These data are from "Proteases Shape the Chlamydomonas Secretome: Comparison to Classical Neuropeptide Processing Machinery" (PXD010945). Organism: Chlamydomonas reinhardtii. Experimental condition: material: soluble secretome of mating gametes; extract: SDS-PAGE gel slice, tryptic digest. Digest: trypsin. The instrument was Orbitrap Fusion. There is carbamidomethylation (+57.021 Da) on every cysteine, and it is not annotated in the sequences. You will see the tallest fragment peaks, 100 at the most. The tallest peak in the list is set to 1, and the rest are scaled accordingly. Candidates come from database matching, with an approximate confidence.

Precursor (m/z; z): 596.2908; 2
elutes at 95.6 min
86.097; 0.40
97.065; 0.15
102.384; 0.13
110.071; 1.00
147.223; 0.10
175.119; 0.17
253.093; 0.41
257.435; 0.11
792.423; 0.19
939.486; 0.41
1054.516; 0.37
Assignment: HDFLIFEDR, 99%
Elemental formula: C55H78N14O16
Calculated mass: 1190.5720 Da
Explained intensity: 86%
Backbone bonds with an ion: 4 of 8
Ion assignments: 86.10 -> Imm-L/I; 110.07 -> Imm-H; 175.12 -> y1; 253.09 -> b2; 792.42 -> y6; 939.49 -> y7; 1054.52 -> y8